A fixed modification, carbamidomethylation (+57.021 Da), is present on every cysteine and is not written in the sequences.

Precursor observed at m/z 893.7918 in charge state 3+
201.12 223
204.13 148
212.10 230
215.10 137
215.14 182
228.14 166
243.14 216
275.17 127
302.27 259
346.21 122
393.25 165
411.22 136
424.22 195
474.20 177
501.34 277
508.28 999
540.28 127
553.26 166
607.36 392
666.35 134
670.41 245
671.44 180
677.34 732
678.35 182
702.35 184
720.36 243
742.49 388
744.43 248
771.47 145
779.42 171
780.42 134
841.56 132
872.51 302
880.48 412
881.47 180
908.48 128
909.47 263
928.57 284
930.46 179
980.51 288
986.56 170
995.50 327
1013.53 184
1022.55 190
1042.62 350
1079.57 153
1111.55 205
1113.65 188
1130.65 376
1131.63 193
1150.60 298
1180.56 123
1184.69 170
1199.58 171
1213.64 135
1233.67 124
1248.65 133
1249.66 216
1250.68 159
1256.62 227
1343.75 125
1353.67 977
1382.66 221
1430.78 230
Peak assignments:
201.12	b_2
204.13	y_2
212.10	internal PGG
393.25	internal PPVV
411.22	internal PVVD
424.22	y_4
508.28	internal PPVVD
553.26	y_5
666.35	y_6
677.34	y_13^2
702.35	b_6-H2O
720.36	b_6
779.42	y_7
880.48	y_8
980.51	y_19^2
995.50	y_9
1013.53	b_9
1256.62	y_12
1353.67	y_13
Interpretation: LSEYNLPPVVDVPGGFN(deam)TLLEGYGK [fairly confident, 95%]
Monoisotopic mass: 2678.3479 Da; Precursor mass error: +2.1 ppm; Matched intensity: 40%; Protein's organism: Ectocarpus siliculosus; Neutral mass: 2678.354 Da; Order not shown by the fragments: L1-S2, E3-L6, P7-V9, V10-V12, G14-F16, G22-Y23, G24-K25

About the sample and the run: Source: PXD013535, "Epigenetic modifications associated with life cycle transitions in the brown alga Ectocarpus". The sample derives from Ectocarpus siliculosus. Recorded for this sample: strain: Ec32; material: histones from isolated nuclei; extract: acid-extracted histones, SDS-PAGE gel band, protease digest. Cleaved with trypsin. Tandem mass spectra were obtained on Q Exactive HF-X by means of HCD fragmentation.